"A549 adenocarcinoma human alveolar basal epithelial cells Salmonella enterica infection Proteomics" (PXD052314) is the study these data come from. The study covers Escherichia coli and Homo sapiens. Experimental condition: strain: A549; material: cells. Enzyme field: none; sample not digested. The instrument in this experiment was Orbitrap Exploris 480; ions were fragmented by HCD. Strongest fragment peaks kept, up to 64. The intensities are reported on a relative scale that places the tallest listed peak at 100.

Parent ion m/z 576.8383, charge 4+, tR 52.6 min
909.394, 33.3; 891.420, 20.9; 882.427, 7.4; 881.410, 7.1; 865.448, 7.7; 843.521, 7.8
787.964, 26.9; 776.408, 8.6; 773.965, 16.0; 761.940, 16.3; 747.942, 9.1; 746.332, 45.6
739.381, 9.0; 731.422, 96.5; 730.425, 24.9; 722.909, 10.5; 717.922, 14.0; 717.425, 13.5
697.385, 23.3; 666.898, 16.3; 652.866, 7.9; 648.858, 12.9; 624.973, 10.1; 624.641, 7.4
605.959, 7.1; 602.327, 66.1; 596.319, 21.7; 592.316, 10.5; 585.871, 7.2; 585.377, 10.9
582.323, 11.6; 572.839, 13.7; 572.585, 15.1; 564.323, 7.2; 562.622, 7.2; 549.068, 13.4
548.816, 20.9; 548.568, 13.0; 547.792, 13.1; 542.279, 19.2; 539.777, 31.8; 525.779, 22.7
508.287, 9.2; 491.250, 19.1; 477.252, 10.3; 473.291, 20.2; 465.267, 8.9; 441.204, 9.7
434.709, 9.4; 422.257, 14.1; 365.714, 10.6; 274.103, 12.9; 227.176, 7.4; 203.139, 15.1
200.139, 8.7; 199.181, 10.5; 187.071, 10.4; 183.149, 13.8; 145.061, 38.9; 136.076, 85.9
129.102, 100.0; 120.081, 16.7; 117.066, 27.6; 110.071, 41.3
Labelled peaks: 473.29 y_4+ | 602.33 y_5+ | 730.43 y_6+ | 365.71 y_6++ | 422.26 y_7++ | 585.38 b_9++ | 666.90 b_10++ | 731.42 b_11++ | 787.96 b_12++ | 722.91 b_11-NH3++ | 572.59 p-NH3++++ | 120.08 Imm-F | 136.08 Imm-Y | 572.84 p-NH3++++ isotope
First choice: QRLKFRLNLYELKEGRQI
Probability: 90%
Close rivals: -
Modifications: none
Matched intensity: 34%
Bond coverage: 6 of 17
Protein's organism: Homo sapiens
Residues whose order the peaks leave open: Q1-L9, G15-I18